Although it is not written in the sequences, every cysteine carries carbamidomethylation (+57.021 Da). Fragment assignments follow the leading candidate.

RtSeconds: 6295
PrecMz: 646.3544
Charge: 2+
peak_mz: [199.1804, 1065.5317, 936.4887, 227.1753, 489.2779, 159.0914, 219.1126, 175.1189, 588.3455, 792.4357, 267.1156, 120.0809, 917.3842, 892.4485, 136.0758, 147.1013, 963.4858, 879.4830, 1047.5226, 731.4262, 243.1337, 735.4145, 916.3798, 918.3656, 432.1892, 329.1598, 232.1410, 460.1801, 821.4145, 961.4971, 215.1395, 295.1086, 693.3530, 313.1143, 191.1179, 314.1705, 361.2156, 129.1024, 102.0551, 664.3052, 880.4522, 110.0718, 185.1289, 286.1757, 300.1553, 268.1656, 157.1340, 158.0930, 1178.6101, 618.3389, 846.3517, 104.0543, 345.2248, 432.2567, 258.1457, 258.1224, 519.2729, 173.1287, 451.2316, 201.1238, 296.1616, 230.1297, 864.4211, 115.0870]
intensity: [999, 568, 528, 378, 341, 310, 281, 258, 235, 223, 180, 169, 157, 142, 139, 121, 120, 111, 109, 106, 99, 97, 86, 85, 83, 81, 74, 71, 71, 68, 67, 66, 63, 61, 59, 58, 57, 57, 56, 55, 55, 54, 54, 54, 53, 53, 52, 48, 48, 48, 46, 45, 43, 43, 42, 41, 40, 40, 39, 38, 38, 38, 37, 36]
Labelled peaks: {"102.0551": "imm E", "120.0809": "imm F", "158.0930": "y1-NH3", "173.1287": "int(SL-CO)", "175.1189": "y1", "199.1804": "a2", "201.1238": "int(SL)", "215.1395": "int(LE-CO)", "227.1753": "b2", "232.1410": "y2", "243.1337": "int(LE)", "258.1457": "int(GSL)", "300.1553": "int(LEG)", "345.2248": "y3", "432.2567": "y4", "489.2779": "y5", "588.3455": "y6", "735.4145": "y7", "792.4357": "y8", "936.4887": "y10", "1047.5226": "y11-H2O", "1065.5317": "y11", "1178.6101": "y12"}
Match: LLEGSGFVGSLGR [high, 99%]
Mods: none | Elemental formula: C57H94N16O18 | Precursor mass error: +0.8 ppm | Bonds covered: 11 of 12 | Protein: Ion transport domain-containing protein (CHLRE_09g390578v5, A0A2K3DE40) | Observed mass: 1290.694 Da | Stretches of unproven order: G4-S5

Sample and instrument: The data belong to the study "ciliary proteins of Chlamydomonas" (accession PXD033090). Sampled organism(s): Chlamydomonas reinhardtii. Recorded for this sample: strain: 21gr (CC-1690, mt+); genotype: wild type; material: cilia. Protease for the digest: trypsin. MS2 spectra: HCD, acquired on Q Exactive HF.